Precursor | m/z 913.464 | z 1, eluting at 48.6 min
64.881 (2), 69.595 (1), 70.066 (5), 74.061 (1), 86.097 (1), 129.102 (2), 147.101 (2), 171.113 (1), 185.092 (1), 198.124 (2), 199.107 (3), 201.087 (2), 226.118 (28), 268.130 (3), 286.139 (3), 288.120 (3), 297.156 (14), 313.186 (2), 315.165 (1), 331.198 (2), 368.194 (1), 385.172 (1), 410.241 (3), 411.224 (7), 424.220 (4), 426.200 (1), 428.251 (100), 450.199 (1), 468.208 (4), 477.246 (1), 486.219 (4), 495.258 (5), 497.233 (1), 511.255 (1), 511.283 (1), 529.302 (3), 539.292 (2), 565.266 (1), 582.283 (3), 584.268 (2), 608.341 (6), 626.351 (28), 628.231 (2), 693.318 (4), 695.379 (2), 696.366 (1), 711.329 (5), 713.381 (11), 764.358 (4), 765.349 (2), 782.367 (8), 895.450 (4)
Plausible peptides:
- AESPTPQAL: 99%
Modifications: none
Theoretical neutral mass: 912.4553 Da
Intensity explained: 91%
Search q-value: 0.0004
Protein match: Uroporphyrinogen-III synthase (Mgu, P10746)
Protein positions: 243-251
Organism: Homo sapiens
Neutral mass: 912.457 Da
Fragment ions: 70.066 -> immonium P, 74.061 -> immonium T, 86.097 -> immonium L/I, 171.113 -> internal PT-CO, 185.092 -> internal SP, 198.124 -> internal PQ-CO, 199.107 -> internal PT, 201.087 -> b2+, 226.118 -> internal PQ, 268.130 -> internal SPT-H2O, 286.139 -> internal SPT, 288.120 -> b3+, 297.156 -> internal PQA, 313.186 -> y3-H2O+, 331.198 -> y3+, 385.172 -> b4+, 410.241 -> y4-H2O+, 411.224 -> y4-NH3+, 424.220 -> internal PTPQ, 428.251 -> y4+, 468.208 -> b5-H2O+, 486.219 -> b5+, 495.258 -> internal PTPQA, 511.283 -> y5-H2O+, 529.302 -> y5+, 565.266 -> b6-H2O+, 608.341 -> y6-H2O+, 626.351 -> y6+, 693.318 -> b7-H2O+, 695.379 -> y7-H2O+, 711.329 -> b7+, 713.381 -> y7+, 764.358 -> b8-H2O+, 782.367 -> b8+, 895.450 -> prec-H2O+

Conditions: In terms of species, the sample is from Homo sapiens. Sample details: strain: HMy2.C1R transfected with HLA-B*40:02; material: B lymphoblastoid cells; extract: HLA class I-bound peptides (W6/32 immunoaffinity, acid elution). Digestion protocol: none (no protease). Fragmentation: HCD; instrument: Q Exactive.